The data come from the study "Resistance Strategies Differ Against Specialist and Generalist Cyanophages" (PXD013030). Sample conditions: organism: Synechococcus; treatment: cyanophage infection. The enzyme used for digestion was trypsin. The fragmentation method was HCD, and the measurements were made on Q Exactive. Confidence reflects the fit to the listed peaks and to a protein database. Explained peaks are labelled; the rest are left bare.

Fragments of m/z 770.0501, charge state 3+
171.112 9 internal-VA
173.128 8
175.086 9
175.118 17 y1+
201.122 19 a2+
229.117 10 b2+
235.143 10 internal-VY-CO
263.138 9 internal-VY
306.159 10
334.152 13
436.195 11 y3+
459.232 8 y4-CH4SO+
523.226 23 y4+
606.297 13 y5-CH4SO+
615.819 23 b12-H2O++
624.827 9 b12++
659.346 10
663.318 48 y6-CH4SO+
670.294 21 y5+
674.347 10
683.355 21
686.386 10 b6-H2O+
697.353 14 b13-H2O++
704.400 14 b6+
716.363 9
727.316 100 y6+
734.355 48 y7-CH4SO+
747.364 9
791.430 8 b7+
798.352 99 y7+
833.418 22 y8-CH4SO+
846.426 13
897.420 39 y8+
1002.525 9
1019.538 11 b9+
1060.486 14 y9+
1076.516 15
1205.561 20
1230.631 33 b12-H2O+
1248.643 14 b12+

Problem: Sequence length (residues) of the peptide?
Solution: The peptide is 21 residues long.

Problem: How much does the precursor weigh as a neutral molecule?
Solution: 2307.128 Da, where the mass equals 3 times (m/z − 1.00728).

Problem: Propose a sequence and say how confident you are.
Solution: EVYKALSIDAGTYVAGFSNM(ox)R
Estimated confidence: very high

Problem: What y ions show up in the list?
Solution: y1, y3, y4, y5, y6, y7, y8 and y9.

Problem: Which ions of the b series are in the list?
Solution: b2, b6, b7, b9 and b12.

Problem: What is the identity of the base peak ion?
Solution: m/z: 727.316 | Ion: y6+ | Description: the last 6 residues (GFSNMR), charge 1+

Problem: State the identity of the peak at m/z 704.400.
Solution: m/z 704.400 is due to b6+, that is, the first 6 residues (EVYKAL), charge 1+.